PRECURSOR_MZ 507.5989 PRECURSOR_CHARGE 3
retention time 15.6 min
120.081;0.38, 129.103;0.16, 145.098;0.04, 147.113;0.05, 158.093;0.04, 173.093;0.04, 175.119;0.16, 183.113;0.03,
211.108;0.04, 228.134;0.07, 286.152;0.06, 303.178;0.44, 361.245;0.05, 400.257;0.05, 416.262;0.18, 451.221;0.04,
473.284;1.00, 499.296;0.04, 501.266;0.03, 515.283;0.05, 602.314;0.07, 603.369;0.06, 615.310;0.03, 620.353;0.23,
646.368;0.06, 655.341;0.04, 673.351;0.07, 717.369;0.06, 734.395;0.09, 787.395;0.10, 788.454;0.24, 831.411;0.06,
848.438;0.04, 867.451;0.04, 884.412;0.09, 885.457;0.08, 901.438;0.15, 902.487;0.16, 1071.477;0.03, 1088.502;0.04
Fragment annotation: 175.119 (y1 +R), 303.178 (y3 +GA), 416.262 (y4 +I), 473.284 (y5 +G), 620.353 (y6 +F), 734.395 (y7 +N), 848.438 (y8 +N), 173.093 (b2 +AT), 400.257 (b4 +KV), 515.283 (b5 +D), 602.314 (b6 +S), 673.351 (b7 +A), 787.395 (b8 +N), 901.438 (b9 +N), 451.221 (b9 2+), 158.093 (y1-NH3), 286.152 (y3-NH3), 717.369 (y7-NH3), 831.411 (y8-NH3), 655.341 (b7-H2O), 884.412 (b9-NH3), 1088.502 (b11-NH3), 145.098 (a2), 228.134 (internal GIG), 120.081 (imm. F)
First choice: ATKVDSANNFGIGAR
Chance of being right: 99%
Modified residues: none | Molecular formula: C64H105N21O22 | Mass error: +0.4 ppm | Matched intensity: 77% | Backbone bonds with an ion: 11 of 14 | Source protein: Porin, putative (VC_1854, Q9KQZ3) | Residues whose order the peaks leave open: A1-T2, K3-V4, G13-A14

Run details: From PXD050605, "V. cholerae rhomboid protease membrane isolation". Species sampled: Vibrio cholerae O1 biovar El Tor str. N16961. Sample conditions: strain: N16961; material: membrane fraction; fraction: gel band 10. Digestion of the proteins employed trypsin. MS used: Orbitrap Fusion Lumos.